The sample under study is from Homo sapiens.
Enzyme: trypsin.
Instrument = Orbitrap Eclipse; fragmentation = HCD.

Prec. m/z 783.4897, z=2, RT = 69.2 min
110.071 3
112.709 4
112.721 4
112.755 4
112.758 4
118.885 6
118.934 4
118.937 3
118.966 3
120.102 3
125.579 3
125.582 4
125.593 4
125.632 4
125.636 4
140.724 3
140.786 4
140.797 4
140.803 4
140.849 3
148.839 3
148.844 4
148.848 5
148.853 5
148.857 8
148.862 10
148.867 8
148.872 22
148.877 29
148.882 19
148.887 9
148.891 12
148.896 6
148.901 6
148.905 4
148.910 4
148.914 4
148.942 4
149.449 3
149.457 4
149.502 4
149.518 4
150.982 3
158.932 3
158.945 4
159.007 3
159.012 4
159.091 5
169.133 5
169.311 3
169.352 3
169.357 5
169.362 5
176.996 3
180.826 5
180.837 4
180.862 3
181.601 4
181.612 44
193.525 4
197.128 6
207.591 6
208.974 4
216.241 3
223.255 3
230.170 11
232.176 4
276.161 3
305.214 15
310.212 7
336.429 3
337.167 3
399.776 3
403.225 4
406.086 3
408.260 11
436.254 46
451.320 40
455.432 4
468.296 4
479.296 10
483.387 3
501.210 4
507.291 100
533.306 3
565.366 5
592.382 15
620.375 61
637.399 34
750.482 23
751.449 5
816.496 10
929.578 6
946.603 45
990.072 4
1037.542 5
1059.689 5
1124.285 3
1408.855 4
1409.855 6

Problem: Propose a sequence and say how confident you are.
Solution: [+304.2071]-MAIPVLWK[+304.2071]
P(correct): 95%

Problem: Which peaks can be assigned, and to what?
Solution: 451.320 -> y1, 637.399 -> y2, 750.482 -> y3, 946.603 -> y5, 1059.689 -> y6, 436.254 -> b1, 507.291 -> b2, 620.375 -> b3, 816.496 -> b5, 929.578 -> b6, 408.260 -> a1, 479.296 -> a2, 592.382 -> a3, 169.133 -> internal PV-CO, 197.128 -> internal PV, 310.212 -> internal IPV, 159.091 -> imm. W, 305.214 -> whole tag

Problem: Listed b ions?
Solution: b1, b2, b3, b5 and b6.

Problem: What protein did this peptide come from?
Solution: Methyl-CpG-binding domain protein 4 (MBD4, O95243), residues 473 to 480.